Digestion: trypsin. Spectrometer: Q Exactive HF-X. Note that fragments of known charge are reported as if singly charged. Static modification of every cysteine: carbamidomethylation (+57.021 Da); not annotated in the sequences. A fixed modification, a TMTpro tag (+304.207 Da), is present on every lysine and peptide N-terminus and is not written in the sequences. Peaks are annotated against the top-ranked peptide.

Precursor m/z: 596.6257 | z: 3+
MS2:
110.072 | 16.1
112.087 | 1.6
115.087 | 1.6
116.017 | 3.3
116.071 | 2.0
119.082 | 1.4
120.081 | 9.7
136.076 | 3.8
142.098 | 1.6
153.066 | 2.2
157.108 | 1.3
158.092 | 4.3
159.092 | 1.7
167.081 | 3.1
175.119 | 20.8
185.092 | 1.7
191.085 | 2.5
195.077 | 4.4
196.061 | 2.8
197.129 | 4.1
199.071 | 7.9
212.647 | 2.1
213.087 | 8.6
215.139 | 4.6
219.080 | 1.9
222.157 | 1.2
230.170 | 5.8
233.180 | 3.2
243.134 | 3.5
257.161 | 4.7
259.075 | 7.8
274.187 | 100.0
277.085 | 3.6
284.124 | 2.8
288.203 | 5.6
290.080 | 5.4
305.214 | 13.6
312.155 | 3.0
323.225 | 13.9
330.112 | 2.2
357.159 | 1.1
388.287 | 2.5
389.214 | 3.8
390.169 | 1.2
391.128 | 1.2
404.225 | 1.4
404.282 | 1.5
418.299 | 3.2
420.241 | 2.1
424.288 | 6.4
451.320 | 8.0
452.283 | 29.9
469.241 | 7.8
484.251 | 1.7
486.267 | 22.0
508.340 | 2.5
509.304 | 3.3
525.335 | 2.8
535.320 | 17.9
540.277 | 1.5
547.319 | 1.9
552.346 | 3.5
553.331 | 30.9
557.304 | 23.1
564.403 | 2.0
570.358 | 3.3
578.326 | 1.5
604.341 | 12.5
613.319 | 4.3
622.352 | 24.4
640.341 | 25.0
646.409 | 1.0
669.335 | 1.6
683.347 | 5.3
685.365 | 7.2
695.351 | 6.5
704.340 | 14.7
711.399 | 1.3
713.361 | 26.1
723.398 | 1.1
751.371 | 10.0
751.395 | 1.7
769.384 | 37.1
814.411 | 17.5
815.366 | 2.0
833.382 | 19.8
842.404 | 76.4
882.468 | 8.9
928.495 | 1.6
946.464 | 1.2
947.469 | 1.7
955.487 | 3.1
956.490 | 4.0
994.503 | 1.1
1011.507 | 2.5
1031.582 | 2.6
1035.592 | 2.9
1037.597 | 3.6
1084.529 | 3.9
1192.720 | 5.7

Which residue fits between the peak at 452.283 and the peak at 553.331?
The gap is 101.048, which matches threonine (T), residue mass 101.048.

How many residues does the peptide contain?
The peptide has 12 residues.

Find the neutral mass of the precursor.
By the relation M = (m/z − 1.00728) × 3, M is 1786.855 Da.

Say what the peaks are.
y1 +R 175.119, y2 +V 274.187, y3 +D 389.214, y4 +P 486.267, y5 +A 557.304, y6 +M[+15.9949] 704.340, y7 +E 833.382, y8 +I 946.464, b1 +F 452.283, b2 +T 553.331, b3 +C 713.361, b4 +E 842.404, b5 +I 955.487, b6 +E 1084.529, y1-H2O 157.108, y1-NH3 158.092, y2-NH3 257.161, y4-NH3 469.241, y5-NH3 540.277, y6-CH4SO 640.341, y7-CH4SO 769.384, y7-H2O 815.366, y8-CH4SO 882.468, y9-CH4SO 1011.507, b2-H2O 535.320, b3-H2O 695.351, a1 424.288, a2 525.335, a3 685.365, a4 814.411, internal PD-CO 185.092, internal M[+15.9949]A-CO 191.085, internal PD 213.087, internal EI-CO 215.139, internal M[+15.9949]A 219.080, internal EI 243.134, internal EM[+15.9949]-H2O 259.075, internal EM[+15.9949] 277.085, internal APD 284.124, internal CE 290.080, internal PDV 312.155, internal IEM[+15.9949] 390.169, internal TCE 391.128, imm(R-NH3) 112.087, imm(F) 120.081, intact tag 305.214

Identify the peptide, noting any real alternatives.
- FTCEIEM[+15.9949]APDVR: very strong